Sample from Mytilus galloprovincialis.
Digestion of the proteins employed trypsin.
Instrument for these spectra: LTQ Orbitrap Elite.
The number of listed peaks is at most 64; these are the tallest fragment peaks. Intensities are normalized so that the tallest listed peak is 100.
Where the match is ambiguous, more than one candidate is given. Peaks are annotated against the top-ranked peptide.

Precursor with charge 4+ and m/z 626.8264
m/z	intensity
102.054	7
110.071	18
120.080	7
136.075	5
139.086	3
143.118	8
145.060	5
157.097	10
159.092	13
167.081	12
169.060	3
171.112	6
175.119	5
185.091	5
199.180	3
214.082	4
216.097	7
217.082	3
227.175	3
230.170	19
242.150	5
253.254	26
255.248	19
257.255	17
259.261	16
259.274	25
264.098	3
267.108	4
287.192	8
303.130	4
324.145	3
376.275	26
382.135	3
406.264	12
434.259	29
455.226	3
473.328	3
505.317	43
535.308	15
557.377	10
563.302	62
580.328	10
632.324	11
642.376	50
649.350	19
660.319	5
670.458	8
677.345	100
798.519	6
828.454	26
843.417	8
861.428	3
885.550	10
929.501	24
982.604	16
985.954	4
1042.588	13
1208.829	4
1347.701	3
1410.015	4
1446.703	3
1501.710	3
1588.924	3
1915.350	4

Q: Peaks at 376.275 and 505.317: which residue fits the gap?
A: The step is 129.042; glutamate (E) has residue mass 129.043 and matches it.

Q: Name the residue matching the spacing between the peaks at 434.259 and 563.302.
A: Subtraction gives 129.043, which matches the residue mass of glutamate (E) (129.043).

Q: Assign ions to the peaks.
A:
376.275,y1 +K(+229.16)
505.317,y2 +E
642.376,y3 +H
828.454,y4 +W
929.501,y5 +T
1042.588,y6 +L
287.192,b1 +(+229.16)-G
434.259,b2 +F
563.302,b3 +E
677.345,b4 +N
861.428,b6 +PS
660.319,b4-17
843.417,b6-18
406.264,a2
535.308,a3
649.350,a4
145.060,internal GS
157.097,internal PS-28
167.081,internal PS-18
185.091,internal PS
199.180,internal LL-28
216.097,internal SGA
217.082,internal SE
227.175,internal LL
242.150,internal GAL
267.108,internal HE
303.130,internal SSGA
324.145,internal WH
102.054,E immonium
110.071,H immonium
120.080,F immonium
159.092,W immonium
230.170,tag ion

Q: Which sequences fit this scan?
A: (+229.16)-GFENPSEGSSGALLTWHEK(+229.16) - high

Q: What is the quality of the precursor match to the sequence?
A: By calculation the m/z is 626.8260, which means an error of +0.6 ppm.